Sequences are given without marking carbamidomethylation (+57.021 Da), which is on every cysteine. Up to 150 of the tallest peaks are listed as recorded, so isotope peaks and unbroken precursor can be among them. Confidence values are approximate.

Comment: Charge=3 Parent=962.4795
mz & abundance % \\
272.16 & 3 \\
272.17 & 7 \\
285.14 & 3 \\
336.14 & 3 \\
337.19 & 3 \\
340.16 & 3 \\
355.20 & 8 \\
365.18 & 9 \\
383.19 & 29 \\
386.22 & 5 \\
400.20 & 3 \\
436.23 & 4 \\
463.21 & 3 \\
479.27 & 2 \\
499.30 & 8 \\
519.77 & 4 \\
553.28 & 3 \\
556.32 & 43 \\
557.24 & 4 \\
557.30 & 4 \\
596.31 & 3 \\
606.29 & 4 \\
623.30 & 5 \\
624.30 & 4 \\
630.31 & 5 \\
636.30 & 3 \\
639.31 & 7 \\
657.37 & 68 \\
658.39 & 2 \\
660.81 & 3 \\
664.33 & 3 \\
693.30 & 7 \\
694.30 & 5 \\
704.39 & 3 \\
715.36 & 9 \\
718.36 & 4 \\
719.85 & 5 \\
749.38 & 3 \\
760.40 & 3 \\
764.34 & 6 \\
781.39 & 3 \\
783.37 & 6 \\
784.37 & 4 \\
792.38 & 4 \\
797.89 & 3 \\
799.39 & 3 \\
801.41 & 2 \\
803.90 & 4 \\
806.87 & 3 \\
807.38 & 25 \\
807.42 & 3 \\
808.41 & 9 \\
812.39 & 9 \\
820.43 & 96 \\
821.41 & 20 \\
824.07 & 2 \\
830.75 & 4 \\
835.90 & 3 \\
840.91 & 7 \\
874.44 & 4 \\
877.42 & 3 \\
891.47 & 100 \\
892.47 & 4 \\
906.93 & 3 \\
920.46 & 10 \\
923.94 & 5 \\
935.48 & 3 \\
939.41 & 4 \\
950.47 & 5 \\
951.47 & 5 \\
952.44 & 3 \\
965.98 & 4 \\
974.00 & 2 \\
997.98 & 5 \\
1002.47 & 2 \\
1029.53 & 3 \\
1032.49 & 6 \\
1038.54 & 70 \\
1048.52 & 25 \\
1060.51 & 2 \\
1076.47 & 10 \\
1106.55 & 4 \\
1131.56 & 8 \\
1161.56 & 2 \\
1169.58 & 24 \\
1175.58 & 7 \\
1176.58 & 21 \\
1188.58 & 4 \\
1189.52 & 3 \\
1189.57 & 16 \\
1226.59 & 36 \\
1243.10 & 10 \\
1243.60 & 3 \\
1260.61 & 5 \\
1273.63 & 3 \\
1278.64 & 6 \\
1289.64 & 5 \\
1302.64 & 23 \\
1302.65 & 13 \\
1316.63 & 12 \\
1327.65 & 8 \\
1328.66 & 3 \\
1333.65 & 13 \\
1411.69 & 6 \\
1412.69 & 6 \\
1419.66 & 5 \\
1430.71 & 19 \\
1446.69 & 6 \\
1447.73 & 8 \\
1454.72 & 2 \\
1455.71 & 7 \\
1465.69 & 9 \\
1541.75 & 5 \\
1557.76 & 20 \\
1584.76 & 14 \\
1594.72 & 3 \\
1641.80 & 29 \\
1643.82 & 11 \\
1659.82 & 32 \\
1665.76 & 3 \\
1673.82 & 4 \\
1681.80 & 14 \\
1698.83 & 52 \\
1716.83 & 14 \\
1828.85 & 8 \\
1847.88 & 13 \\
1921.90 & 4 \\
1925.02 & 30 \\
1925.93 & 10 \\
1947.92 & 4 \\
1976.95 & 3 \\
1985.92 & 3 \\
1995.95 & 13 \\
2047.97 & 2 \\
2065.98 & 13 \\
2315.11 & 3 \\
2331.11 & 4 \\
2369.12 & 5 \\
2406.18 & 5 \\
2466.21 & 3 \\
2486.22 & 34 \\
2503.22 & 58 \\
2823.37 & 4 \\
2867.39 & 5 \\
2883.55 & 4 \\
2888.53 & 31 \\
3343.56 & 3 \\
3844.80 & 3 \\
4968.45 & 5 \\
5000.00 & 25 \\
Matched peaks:
| m/z | ion |
|---|---|
| 272.17 | y2 |
| 386.22 | y3 |
| 499.30 | y4 |
| 556.32 | y5 |
| 657.37 | y6 |
| 820.43 | y7 |
| 891.47 | y8 |
| 1038.54 | y9 |
| 519.77 | y9++ |
| 1169.58 | y10 |
| 1226.59 | y11 |
| 1327.65 | y12 |
| 664.33 | y12++ |
| 1455.71 | y13 |
| 792.38 | y14++ |
| 974.00 | y17++ |
| 1131.56 | y19++ |
| 2406.18 | y21 |
| 2503.22 | y22 |
| 383.19 | b4 |
| 939.41 | b9 |
| 1076.47 | b10 |
| 1189.57 | b11 |
| 1302.64 | b12 |
| 1430.71 | b13 |
| 1659.82 | b15 |
| 1716.83 | b16 |
| 1847.88 | b17 |
| 997.98 | b18++ |
| 2065.98 | b19 |
| 874.44 | y8-NH3 |
| 719.85 | y13-NH3++ |
| 783.37 | y14-H2O++ |
| 1029.53 | y18-H2O++ |
| 2331.11 | y20-H2O |
| 2486.22 | y22-NH3 |
| 1243.10 | y22-H2O++ |
| 365.18 | b4-H2O |
| 606.29 | b7-H2O |
| 1541.75 | b14-NH3 |
| 1641.80 | b15-H2O |
| 821.41 | b15-H2O++ |
| 1698.83 | b16-H2O |
| 1976.95 | b18-H2O |
| 2047.97 | b19-H2O |
| 2369.12 | b22-H2O |
| 355.20 | a4 |
| 1161.56 | a11 |
| 272.16 | internal LGT |
| 336.14 | internal GMF |
| 557.24 | internal PGSWE |
| 694.30 | internal PGSWEH |
| 892.47 | y8 isotope |
| 1243.60 | y22-H2O++ isotope |
| 1328.66 | y12 isotope |
Proposed sequence: (pyro)-QLGTPGSWEHIIQQTGMFAYTGLNPR [99%]
Modifications: cyclisation to pyroglutamate on the N-terminus
Mass error: +6.9 ppm
Bond coverage: 19 of 25
Observed mass: 2884.417 Da

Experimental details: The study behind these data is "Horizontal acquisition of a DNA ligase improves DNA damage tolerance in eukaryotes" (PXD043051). Source organism: Adineta vaga. Sample details: material: whole animal soluble protein extract. Protein digestion was performed with trypsin. The peptides were measured on timsTOF Pro.